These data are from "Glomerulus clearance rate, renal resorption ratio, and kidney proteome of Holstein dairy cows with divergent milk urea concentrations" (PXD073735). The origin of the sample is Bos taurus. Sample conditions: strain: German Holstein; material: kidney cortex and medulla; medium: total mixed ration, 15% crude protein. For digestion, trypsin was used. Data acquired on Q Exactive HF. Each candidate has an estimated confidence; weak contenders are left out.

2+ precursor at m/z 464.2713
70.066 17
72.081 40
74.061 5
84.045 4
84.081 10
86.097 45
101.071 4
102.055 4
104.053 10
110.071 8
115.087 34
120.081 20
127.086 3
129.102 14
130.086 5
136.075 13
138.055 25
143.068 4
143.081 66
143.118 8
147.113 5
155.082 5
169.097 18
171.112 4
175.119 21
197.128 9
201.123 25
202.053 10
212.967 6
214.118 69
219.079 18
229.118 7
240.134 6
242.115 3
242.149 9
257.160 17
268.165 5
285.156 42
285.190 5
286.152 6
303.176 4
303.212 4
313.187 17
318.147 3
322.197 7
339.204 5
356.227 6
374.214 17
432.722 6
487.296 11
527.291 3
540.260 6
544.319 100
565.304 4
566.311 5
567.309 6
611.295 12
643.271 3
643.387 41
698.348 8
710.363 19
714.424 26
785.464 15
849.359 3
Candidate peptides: {"AAAAVGLAQR": 0.99}
Modified residues: none
Backbone bonds with an ion: 8 of 9
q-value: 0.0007
Cleavage: one end was not made by the enzyme
Residues whose order the peaks leave open: none
Labelled peaks: 544.319 [y5], 214.118 [b3], 143.081 [b2], 86.097 [L/I immonium], 285.156 [b4], 643.387 [y6], 72.081 [V immonium], 115.087 [a2], 714.424 [y7], 175.119 [y1], 374.214 [y3], 313.187 [LAQ internal], 257.160 [a4], 785.464 [y8], 487.296 [y4], 242.149 [AAV internal], 143.118 [AV-CO internal], 322.197 [y6²⁺], 286.152 [y2-NH3], 101.071 [Q immonium], 84.045 [Q-NH3 immonium], 303.176 [y2], 171.112 [AV internal], 527.291 [y5-NH3]